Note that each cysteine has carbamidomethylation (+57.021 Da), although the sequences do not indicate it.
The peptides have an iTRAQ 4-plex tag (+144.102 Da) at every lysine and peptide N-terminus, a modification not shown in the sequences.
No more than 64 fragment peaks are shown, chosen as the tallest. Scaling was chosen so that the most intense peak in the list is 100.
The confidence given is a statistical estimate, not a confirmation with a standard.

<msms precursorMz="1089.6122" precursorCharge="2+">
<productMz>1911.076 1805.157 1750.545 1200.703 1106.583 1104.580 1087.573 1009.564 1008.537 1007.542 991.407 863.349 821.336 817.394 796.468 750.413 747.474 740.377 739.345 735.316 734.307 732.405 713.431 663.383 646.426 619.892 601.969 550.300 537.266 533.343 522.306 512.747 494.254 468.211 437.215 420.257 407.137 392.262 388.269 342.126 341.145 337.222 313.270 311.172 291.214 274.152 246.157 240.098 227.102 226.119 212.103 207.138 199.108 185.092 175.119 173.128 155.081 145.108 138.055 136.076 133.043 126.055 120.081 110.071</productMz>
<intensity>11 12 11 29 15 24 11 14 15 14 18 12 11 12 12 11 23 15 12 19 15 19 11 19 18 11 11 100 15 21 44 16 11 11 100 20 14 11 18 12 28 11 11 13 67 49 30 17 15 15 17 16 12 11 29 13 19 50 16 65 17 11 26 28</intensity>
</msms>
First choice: EYLISLDPENLTLLEK
Confidence: 0.99
Modifications: only the fixed ones; Molecular formula: C94[13C]6H164N20[15N]2O31; Calculated mass: 2177.2075 Da; Mass error: +1.1 ppm; Explained intensity: 52%; Observed mass: 2177.210 Da; Order not fixed by the main ion series: L6-D7, P8-L11
Fragment annotation:
- immonium Y, 136.076
- whole tag, 145.108
- int. PE-CO, 199.108
- int. PE, 227.102
- a_1, 246.157
- b_1, 274.152
- y_1, 291.214
- int. PEN, 341.145
- y_2, 420.257
- b_2, 437.215
- a_3, 522.306
- y_3, 533.343
- b_3, 550.300
- y_4, 646.426
- b_4, 663.383
- b_5-H2O, 732.405
- y_5, 747.474
- b_5, 750.413
- y_9, 1200.703

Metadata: Biological source: Mus musculus. Sample conditions: material: sperm; itraq mix: Cmtm4 knockout and wild type. Digestion of the proteins employed trypsin. MS used: Q Exactive.